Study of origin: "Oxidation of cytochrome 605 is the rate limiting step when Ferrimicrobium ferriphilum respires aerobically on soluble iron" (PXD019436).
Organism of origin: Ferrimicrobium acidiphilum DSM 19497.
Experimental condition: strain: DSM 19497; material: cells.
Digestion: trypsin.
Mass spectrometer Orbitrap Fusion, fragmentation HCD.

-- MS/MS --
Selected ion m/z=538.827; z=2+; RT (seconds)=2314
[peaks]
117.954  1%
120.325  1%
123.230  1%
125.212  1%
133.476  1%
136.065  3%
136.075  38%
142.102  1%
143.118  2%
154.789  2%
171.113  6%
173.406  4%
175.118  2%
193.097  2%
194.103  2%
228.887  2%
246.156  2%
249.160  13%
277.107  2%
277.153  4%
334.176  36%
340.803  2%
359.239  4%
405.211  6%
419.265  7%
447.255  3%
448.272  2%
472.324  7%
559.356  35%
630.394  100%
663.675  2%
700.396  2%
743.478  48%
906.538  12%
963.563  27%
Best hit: LGYIASLLAR
Match confidence: 99%
Formula: C50H85N13O13
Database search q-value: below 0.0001
Organism: Ferrimicrobium acidiphilum
Interpreted peaks: 630.394 y6, 743.478 y7, 136.075 Y immonium, 334.176 b3, 559.356 y5, 963.563 y9, 249.160 internal-YI-CO, 906.538 y8, 419.265 a4, 472.324 y4, 171.113 b2, 405.211 internal-GYIA, 277.153 internal-YI, 359.239 y3, 447.255 b4, 700.396 b7-H2O, 246.156 y2, 143.118 a2, 175.118 y1